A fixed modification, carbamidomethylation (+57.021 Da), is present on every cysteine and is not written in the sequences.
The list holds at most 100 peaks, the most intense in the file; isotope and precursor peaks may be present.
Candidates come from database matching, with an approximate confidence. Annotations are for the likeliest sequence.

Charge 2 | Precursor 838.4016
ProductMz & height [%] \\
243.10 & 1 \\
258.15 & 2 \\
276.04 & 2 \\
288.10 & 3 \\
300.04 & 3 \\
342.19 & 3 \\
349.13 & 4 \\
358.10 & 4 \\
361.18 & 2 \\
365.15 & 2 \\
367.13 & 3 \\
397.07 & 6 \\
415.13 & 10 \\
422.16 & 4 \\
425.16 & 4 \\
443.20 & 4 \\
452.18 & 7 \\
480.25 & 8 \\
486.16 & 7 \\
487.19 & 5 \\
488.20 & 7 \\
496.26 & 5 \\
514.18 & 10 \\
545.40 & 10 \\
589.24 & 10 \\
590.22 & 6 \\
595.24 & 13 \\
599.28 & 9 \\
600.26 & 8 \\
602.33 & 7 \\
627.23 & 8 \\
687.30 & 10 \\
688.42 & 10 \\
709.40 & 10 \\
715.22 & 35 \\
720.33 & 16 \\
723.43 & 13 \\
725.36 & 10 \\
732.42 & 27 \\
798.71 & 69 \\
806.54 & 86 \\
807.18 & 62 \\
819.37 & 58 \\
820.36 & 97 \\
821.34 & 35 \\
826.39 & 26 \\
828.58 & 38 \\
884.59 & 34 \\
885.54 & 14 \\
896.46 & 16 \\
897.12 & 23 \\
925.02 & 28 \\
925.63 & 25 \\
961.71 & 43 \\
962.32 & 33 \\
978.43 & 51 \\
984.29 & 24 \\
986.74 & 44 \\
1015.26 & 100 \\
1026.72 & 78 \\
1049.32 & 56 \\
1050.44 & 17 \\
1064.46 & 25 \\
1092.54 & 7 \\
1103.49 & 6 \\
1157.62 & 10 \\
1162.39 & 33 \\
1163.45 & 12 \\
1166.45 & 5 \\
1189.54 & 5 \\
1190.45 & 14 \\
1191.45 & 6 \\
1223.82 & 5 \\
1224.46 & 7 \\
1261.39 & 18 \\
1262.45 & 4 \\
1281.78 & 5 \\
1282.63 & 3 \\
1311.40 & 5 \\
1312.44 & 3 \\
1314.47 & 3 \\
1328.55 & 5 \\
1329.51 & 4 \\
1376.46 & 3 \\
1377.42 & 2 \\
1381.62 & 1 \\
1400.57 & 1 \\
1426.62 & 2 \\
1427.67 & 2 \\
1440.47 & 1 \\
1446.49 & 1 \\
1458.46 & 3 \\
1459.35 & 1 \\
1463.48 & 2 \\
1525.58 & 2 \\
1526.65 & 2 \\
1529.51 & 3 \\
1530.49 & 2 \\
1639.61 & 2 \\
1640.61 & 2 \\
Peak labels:
- y3 +FAK, 365.15
- y4 +S, 452.18
- y5 +H, 589.24
- y6 +M, 720.33
- y8 +EI, 962.32
- y9 +S, 1049.32
- y10 +L, 1162.39
- y11 +V, 1261.39
- y12 +D, 1376.46
- y13^2+ +S, 732.42
- b3 +PDS, 300.04
- b4 +D, 415.13
- b5 +V, 514.18
- b6 +L, 627.23
- b11, 1224.46
- b12 +S, 1311.40
- b13 +F, 1458.46
- b14 +A, 1529.51
- y13-17, 1446.49
- y13-18^2+, 723.43
- b4-18, 397.07
- b13-18, 1440.47
- a5, 486.16
- a6, 599.28
- y9 isotope, 1050.44
- y10 isotope, 1163.45
- y11 isotope, 1262.45
- b12 isotope, 1312.44
- y12 isotope, 1377.42
- b13 isotope, 1459.35
- b14 isotope, 1530.49
Call: PDSDVLSEIMHSFAK
Match probability: 0.90
Formula: C73H114N18O25S | Calculated mass: 1674.7923 Da | Precursor error: -2.2 ppm | Share of listed intensity explained: 21% | Bond coverage: 12 of 14 | Termini: one end was not made by the enzyme | Residues whose order the peaks leave open: P1-D2, E8-I9

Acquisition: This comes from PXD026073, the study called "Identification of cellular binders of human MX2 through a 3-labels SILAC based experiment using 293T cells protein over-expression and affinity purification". The sample analysed here came from Homo sapiens. The proteins were cleaved with trypsin. Instrument | LTQ Orbitrap Velos. Fragment masses are of low resolution, good to about 0.5 m/z.